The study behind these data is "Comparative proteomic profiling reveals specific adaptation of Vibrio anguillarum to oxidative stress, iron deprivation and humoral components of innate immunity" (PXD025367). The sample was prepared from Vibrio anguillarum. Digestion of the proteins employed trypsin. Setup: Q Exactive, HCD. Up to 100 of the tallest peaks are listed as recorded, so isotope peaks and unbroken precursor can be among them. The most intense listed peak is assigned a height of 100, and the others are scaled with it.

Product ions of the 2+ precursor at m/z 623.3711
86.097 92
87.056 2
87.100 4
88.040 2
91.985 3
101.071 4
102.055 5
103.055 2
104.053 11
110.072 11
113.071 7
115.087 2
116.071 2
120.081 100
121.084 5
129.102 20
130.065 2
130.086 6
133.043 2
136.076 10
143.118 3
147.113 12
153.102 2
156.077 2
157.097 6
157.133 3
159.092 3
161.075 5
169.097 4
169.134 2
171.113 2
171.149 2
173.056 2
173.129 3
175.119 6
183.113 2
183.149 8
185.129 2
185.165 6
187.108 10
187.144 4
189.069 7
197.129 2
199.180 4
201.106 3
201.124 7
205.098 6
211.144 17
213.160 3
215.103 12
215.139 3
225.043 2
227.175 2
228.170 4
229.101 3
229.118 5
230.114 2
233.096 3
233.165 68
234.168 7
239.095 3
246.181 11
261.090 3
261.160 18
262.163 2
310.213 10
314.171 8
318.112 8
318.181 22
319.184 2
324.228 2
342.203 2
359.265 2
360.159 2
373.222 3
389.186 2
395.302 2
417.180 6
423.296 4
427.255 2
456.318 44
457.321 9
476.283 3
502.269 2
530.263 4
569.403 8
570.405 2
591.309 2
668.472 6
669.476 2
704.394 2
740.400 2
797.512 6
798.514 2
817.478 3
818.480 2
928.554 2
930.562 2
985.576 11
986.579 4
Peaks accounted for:
86.10: immonium L/I
87.10: immonium L/I isotope
102.06: immonium E
104.05: immonium M
120.08: immonium F
121.08: immonium F isotope
129.10: y1-18
130.09: y1-17
147.11: y1
161.08: GM-28 internal
183.15: LP-28 internal
185.17: VL-28 internal
189.07: GM internal
201.12: EV-28 internal
205.10: FG internal
211.14: LP internal
213.16: VL internal
228.17: y2-18
229.12: EV internal
233.10: ME-28 internal
233.17: a2
234.17: a2 isotope
246.18: y2
261.09: ME internal
261.16: b2
262.16: b2 isotope
310.21: VLP internal
318.11: GME internal
318.18: b3
319.18: b3 isotope
324.23: LPL internal
342.20: EVL internal
359.27: y3
360.16: MEV internal
417.18: GMEV internal
423.30: VLPL internal
456.32: y4
457.32: y4 isotope
569.40: y5
570.41: y5 isotope
668.47: y6
669.48: y6 isotope
797.51: y7
798.51: y7 isotope
928.55: y8
985.58: y9
986.58: y9 isotope
Possible sequences:
- LFGMEVLPLVK: confident
PTMs: none
Mass error: +5.9 ppm
Intensity explained: 77%
Backbone bonds with an ion: 9 of 10
Species: Vibrio anguillarum
Precursor neutral mass: 1244.728 Da
Residues the ladder does not order: L1-F2
Probably mixed in: DVVILLDSITR, charge 2, m/z 622.37; its peaks: y1 175.12, b2 215.10, b3 314.17, b4 427.26, y4 476.28, y5 591.31, y6 704.39, y7 817.48, y8 930.56